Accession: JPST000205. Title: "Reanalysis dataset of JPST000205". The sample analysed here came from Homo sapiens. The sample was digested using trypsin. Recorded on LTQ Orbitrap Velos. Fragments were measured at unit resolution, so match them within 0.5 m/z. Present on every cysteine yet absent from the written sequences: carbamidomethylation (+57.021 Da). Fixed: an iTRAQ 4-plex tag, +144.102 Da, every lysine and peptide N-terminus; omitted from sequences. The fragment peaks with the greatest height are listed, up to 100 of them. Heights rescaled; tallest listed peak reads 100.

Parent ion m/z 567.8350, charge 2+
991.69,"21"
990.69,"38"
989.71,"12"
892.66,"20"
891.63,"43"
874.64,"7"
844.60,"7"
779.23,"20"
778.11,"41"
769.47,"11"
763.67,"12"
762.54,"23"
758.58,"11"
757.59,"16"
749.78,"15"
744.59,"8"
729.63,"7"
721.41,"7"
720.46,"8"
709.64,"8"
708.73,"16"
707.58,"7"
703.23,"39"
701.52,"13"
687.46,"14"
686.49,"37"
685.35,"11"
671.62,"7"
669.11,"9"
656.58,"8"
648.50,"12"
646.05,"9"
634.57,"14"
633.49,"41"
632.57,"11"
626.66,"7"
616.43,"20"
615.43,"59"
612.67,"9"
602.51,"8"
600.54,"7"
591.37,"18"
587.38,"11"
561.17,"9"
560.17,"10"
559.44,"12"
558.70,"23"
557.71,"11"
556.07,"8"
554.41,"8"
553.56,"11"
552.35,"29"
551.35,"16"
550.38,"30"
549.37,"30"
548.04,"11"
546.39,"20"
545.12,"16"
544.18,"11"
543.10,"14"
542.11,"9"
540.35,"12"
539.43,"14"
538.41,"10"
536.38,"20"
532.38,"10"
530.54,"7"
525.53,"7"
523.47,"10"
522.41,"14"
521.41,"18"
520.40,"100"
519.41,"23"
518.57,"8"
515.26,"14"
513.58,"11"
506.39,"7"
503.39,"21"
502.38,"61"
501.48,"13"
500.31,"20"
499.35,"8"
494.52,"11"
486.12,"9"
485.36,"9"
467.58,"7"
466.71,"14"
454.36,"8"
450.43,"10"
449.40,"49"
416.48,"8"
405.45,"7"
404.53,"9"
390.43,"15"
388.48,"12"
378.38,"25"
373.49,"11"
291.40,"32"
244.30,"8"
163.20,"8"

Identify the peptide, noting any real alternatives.
VEEIAASK (prob. 99%)

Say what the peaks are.
520.40,y4
502.38,b3
615.43,b4
449.40,y3
891.63,y7
633.49,y5
686.49,b5
291.40,y1
378.38,y2
762.54,y6
892.66,y7 M+1
521.41,y4 M+1
757.59,b6
634.57,y5 M+1
687.46,b5 M+1
763.67,y6 M+1
450.43,y3 M+1
244.30,b1
744.59,y6-H2O
874.64,y7-NH3
844.60,b7

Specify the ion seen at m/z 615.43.
The identity of the m/z 615.43 peak is b4: the first 4 residues (VEEI), charge 1+.

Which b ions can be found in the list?
b1, b3, b4, b5, b6 and b7.